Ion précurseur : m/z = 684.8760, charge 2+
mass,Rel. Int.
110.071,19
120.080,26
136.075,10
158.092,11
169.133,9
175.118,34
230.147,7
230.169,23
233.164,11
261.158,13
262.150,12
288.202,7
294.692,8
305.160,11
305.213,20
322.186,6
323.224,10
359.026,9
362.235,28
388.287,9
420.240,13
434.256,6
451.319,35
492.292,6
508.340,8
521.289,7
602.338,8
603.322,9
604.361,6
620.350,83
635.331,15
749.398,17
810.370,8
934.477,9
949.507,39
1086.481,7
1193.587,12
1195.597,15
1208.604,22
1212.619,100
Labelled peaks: [(175.12, "y1 +R"), (322.19, "y2 +F"), (492.29, "y4 +GL"), (620.35, "y5 +Q"), (949.51, "y8 +TID"), (420.24, "b1 +(+304.21)-D"), (521.29, "b2 +T"), (749.40, "b4 +ID"), (934.48, "b6 +QG"), (158.09, "y1-NH3"), (305.16, "y2-NH3"), (603.32, "y5-NH3"), (120.08, "F immonium"), (305.21, "whole tag")]
Suggested sequence: (+304.21)-DTIDQGLFR (0.99)
Molecular formula: C54[13C]7H98N14[15N]2O19 | Calculated mass: 1367.7370 Da | Explained intensity: 41% | Bond coverage: 7 of 8 | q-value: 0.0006 | Residues the ladder does not order: I3-D4

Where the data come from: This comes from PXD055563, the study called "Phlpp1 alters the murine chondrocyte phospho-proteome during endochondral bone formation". In terms of species, the sample is from Mus musculus. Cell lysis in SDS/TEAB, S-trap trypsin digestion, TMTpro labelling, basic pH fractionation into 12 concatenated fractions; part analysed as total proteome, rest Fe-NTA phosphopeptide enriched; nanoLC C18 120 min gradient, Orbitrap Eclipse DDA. Sample details: material: chondrocytes; extract: total protein (unenriched); fraction: 10. Proteolysis was carried out with trypsin.